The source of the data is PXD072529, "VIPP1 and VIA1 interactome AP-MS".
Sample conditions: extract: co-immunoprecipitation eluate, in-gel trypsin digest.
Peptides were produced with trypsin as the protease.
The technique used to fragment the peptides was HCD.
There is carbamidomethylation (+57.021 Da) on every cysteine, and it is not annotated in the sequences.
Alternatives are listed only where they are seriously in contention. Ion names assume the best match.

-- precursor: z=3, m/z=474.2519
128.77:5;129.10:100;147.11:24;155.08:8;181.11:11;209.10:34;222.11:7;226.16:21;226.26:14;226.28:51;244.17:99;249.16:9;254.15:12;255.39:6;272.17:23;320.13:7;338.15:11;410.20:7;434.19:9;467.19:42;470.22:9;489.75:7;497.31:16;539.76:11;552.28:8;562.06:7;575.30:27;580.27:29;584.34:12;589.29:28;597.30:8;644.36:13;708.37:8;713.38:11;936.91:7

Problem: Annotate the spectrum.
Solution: 147.11 y1 +K | 244.17 y2 +P | 497.31 y5 +PGV | 249.16 y5++ | 584.34 y6 +S | 713.38 y7 +E | 209.10 b2 +HA | 338.15 b3 +E | 467.19 b4 +E | 580.27 b5 +L | 708.37 b6 +K | 539.76 b10++ | 589.29 b11++ +V | 129.10 y1-H2O | 226.16 y2-H2O | 320.13 b3-H2O | 410.20 b7-H2O++ | 181.11 a2 | 552.28 a5 | 155.08 internal PG | 254.15 internal PGV

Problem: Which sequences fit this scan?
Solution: HAEELKESPGVPK (confident, 99%)

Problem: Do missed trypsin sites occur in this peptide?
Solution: The chain stayed uncut after K6, which makes 1.